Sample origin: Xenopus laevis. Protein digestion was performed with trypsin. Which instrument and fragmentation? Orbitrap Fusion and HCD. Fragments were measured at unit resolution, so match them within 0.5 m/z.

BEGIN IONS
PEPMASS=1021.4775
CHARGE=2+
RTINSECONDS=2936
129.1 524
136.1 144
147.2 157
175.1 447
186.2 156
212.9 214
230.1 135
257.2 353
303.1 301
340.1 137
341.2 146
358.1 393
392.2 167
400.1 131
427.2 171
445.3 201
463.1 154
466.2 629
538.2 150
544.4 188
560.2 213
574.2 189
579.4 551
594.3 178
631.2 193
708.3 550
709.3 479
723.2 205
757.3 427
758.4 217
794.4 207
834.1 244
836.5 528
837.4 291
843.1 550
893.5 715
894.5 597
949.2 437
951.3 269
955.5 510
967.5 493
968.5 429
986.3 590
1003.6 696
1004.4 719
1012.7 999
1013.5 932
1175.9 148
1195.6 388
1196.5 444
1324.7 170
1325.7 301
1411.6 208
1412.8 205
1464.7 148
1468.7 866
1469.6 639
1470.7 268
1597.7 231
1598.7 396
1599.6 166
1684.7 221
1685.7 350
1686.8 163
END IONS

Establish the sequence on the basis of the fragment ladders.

The 2+ precursor at m/z 1021.4775 corresponds to a neutral mass of 2040.940 Da.

Beginning at water plus a proton (19.018), read the y ions from the C-terminus:
y1 175.1: +156.1 = R
y2 303.1: +128.0 = K/Q
y3 466.2: +163.1 = Y
y4 579.4: +113.2 = L/I
y5 708.3: +128.9 = E
y6 836.5: +128.2 = K/Q
y7 967.5: +131.0 = M
y9 1195.6: +228.1 = a gap, perhaps D + L/I, or E + V, or M + P, or N + N
y10 1324.7: +129.1 = E
y11 1411.6: +86.9 = S
y12 1468.7: +57.1 = G
y13 1597.7: +129.0 = E
y14 1684.7: +87.0 = S
Last y ion to whole peptide (MH+): 357.2 = an unread stretch

Here is the b series, read from the N-terminus and starting from a proton (1.007):
b? 129.1: +128.1 = a gap, perhaps K/Q, or A + G
b? 257.2: +128.1 = K/Q
b? 358.1: +100.9 = T
b? 445.3: +87.2 = S
b? 574.2: +128.9 = E
b? 631.2: +57.0 = G

What the steps support is <128.1>(K/Q)TSEGSE<228.1>M(K/Q)ELY(K/Q)R; they leave the rest open. I and L are not distinguished.

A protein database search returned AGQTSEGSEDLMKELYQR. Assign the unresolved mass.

Gap 128.1 -> AG (128.059)
Gap 228.1 -> DL (228.111)
Calculated mass 2040.942 Da; observed 2040.940 Da.

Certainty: 99%
Identified fragments: 175.1: y1+ +R; 303.1: y2+ +Q; 466.2: y3+ +Y; 579.4: y4+ +L; 708.3: y5+ +E; 836.5: y6+ +K; 967.5: y7+ +M; 1195.6: y9+ +DL; 1324.7: y10+ +E; 1411.6: y11+ +S; 1468.7: y12+ +G; 1597.7: y13+ +E; 1684.7: y14+ +S; 843.1: y14++; 893.5: y15++ +T; 986.3: y17++ +GQ; 129.1: b2+ +AG; 257.2: b3+ +Q; 358.1: b4+ +T; 445.3: b5+ +S; 574.2: b6+ +E; 631.2: b7+ +G; 834.1: y14-H2O++; 340.1: b4-H2O+; 341.2: b4-NH3+; 427.2: b5-H2O+; 1012.7: p-H2O++; 136.1: imm Y; 837.4: y6+ M+1; 1412.8: y11+ M+1; 1469.6: y12+ M+1